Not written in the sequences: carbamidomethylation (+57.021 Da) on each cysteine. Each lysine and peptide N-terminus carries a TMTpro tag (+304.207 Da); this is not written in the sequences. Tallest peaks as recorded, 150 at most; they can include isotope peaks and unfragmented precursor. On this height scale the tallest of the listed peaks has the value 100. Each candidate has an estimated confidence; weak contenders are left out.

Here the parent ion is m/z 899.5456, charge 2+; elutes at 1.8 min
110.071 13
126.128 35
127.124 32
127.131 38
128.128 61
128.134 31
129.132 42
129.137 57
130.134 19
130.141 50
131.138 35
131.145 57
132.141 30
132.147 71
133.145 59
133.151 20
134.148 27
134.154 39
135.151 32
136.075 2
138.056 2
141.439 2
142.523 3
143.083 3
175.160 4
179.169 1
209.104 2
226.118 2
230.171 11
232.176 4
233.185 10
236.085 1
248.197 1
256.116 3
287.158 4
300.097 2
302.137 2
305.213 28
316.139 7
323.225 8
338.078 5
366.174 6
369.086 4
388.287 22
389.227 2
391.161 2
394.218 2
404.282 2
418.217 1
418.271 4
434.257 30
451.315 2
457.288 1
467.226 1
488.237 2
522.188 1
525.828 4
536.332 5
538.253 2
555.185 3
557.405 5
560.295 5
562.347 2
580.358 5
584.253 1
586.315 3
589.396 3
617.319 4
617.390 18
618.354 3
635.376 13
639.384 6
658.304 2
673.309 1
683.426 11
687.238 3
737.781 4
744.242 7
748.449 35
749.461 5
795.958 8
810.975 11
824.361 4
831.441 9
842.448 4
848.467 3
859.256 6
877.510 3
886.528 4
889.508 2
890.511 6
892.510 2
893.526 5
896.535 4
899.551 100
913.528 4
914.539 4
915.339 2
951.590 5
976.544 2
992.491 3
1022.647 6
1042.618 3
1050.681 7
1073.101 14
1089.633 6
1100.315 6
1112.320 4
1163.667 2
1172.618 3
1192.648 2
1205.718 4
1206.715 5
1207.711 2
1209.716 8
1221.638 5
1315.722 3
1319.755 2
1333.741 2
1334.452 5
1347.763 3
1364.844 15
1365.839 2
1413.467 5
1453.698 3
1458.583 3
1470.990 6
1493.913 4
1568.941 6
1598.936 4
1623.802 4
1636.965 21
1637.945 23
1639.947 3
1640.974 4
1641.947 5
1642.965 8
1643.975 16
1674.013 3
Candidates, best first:
* EPSKPAEK, 90%
Chemical formula: C62[13C]21H139N13[15N]6O23
Calculated mass: 1797.0818 Da
Share of listed intensity explained: 64%
Cleavages seen: 5 of 7
Source protein: Neurofilament heavy polypeptide (NEFH, P12036)
Residues: 940-947
Protein's organism: Homo sapiens
Precursor neutral mass: 1797.077 Da
Order not fixed by the main ion series: P2-S3, P5-A6
Fragment ions: [(126.128, "tag reporter"), (127.124, "tag reporter"), (127.131, "tag reporter"), (128.128, "tag reporter"), (128.134, "tag reporter"), (129.132, "tag reporter"), (129.137, "tag reporter"), (130.134, "tag reporter"), (130.141, "tag reporter"), (131.138, "tag reporter"), (131.145, "tag reporter"), (132.141, "tag reporter"), (132.147, "tag reporter"), (133.145, "tag reporter"), (133.151, "tag reporter"), (134.148, "tag reporter"), (134.154, "tag reporter"), (135.151, "tag reporter"), (305.213, "whole tag"), (434.257, "b(1)"), (451.315, "y(1)"), (525.828, "b(4)²⁺"), (562.347, "y(2)-H2O"), (580.358, "y(2)"), (618.354, "b(3)"), (748.449, "y(4)"), (899.551, "precursor²⁺"), (1347.763, "b(7)"), (1364.844, "y(7)"), (1365.839, "y(7) isotope")]

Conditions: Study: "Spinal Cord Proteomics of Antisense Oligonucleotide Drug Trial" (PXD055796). Species of origin: Homo sapiens. The protease here was trypsin. Mass spectrometer: Orbitrap Astral. Fragmentation method: HCD.